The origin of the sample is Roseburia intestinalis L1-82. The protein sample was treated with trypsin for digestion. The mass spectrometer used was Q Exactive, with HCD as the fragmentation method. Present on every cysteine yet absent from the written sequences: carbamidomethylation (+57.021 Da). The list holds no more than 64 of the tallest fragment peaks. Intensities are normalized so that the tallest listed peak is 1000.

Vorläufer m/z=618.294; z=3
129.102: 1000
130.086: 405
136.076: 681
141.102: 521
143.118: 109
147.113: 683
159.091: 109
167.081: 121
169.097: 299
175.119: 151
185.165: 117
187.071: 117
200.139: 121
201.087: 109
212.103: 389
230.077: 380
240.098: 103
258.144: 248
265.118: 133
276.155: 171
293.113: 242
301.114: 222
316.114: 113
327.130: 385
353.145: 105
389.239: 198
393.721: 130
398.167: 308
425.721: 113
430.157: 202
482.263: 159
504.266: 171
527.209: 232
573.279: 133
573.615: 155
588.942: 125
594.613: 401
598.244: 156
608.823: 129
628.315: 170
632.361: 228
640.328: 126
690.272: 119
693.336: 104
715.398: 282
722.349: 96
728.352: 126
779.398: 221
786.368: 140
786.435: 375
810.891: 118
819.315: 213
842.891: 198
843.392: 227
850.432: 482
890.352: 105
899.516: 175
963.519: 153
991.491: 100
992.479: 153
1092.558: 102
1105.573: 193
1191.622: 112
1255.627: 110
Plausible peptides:
1) APNDAEYEIAM[Oxidation]KDLEK (99%)
Mods: oxidation on M11
Monoisotopic mass: 1851.8560 Da
Source protein: Transketolase 1 (tktA, C7GFA3)
Precursor neutral mass: 1851.860 Da
Ion assignments: 129.102 is y1-H2O; 130.086 is y1-NH3; 136.076 is Y immonium; 141.102 is a2; 147.113 is y1; 169.097 is b2; 187.071 is internal DA; 201.087 is internal AE; 212.103 is internal PN; 230.077 is internal ND; 258.144 is y2-H2O; 265.118 is internal EY-CO; 276.155 is y2; 293.113 is internal EY; 301.114 is internal NDA; 316.114 is internal DAE; 327.130 is internal PND; 389.239 is y3; 393.721 is y7-CH4SO(2+); 398.167 is b4; 425.721 is y7(2+); 430.157 is internal NDAE; 482.263 is y8(2+); 504.266 is y4; 527.209 is internal PNDAE; 594.613 is y15(3+); 598.244 is b6; 628.315 is y10(2+); 632.361 is y5; 690.272 is internal PNDAEY; 715.398 is y6-CH4SO; 728.352 is y12(2+); 779.398 is y6; 786.435 is y7-CH4SO; 810.891 is y14-CH4SO(2+); 842.891 is y14(2+); 843.392 is y14(2+) M+1; 850.432 is y7; 890.352 is b8; 899.516 is y8-CH4SO; 963.519 is y8; 1092.558 is y9; 1191.622 is y10-CH4SO; 1255.627 is y10